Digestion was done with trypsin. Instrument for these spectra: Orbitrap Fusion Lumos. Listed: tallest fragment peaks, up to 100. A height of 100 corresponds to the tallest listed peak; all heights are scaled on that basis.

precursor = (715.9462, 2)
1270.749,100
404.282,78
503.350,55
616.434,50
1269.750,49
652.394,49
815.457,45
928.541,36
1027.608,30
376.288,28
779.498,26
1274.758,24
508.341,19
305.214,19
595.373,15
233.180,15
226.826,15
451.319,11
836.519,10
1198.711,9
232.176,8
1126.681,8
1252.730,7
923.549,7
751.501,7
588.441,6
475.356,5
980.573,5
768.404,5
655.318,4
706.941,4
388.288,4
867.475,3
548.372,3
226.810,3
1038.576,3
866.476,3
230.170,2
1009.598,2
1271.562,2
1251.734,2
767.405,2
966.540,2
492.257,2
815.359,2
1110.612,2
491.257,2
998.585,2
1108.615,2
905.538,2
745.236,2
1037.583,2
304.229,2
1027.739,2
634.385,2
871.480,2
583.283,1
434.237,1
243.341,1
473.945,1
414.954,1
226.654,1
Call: [TMTpro]-VVLYGSGK[TMTpro], almost certain
Mods: a TMTpro tag on the N-terminus and a TMTpro tag on K8
Calculated monoisotopic mass: 1429.8790 Da
Precursor error: -0.8 ppm
Bond coverage: 7 of 7
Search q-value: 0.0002
Order not shown by the fragments: none
Fragment ions: 305.214 intact tag | 376.288 a1 | 404.282 b1 | 451.319 y1 | 475.356 a2 | 503.350 b2 | 508.341 y2 | 588.441 a3 | 595.373 y3 | 616.434 b3 | 634.385 y4-18 | 652.394 y4 | 706.941 prec-18^2 | 751.501 a4 | 779.498 b4 | 815.457 y5 | 836.519 b5 | 905.538 b6-18 | 923.549 b6 | 928.541 y6 | 980.573 b7 | 1009.598 y7-18 | 1027.608 y7